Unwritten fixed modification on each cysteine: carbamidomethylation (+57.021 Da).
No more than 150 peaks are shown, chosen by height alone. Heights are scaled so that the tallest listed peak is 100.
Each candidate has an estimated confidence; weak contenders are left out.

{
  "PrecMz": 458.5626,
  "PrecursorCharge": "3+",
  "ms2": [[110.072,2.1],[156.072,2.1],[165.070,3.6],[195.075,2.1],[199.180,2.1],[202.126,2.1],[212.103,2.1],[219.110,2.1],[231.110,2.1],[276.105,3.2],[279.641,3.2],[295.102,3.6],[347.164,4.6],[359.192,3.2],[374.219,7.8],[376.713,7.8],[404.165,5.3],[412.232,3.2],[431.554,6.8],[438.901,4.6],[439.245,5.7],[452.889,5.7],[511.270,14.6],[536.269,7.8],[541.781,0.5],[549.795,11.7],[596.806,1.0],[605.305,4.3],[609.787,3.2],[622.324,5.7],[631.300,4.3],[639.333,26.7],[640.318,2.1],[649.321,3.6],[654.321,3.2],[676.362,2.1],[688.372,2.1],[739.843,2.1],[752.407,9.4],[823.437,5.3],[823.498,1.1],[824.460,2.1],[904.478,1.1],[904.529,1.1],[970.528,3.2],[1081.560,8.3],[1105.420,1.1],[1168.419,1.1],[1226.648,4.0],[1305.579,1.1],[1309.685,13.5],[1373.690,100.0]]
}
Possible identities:
1. M[Oxidation]QQFALQHQAR (prob. 0.99)
Mods: oxidation on M1
Theoretical neutral mass: 1372.6670 Da
Intensity explained: 36%
Cleavages seen: 8 of 10
Neutral mass: 1372.666 Da
Order taken from the database: Q9-R11
Ions assigned:
374.219: y_3
511.270: y_4
639.333: y_5
752.407: y_6
376.713: y_6(2+)
412.232: y_7(2+)
970.528: y_8
549.795: y_9(2+)
1226.648: y_10
276.105: b_2
404.165: b_3
1081.560: y_9-17
605.305: y_10-17(2+)
212.103: b_2-64
452.889: parent-17(3+)
110.072: H immonium

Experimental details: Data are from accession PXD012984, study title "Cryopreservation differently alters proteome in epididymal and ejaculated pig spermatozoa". Species of origin: Sus scrofa domesticus. Proteolysis was carried out with trypsin. Measurements were performed with TripleTOF 5600 as the instrument.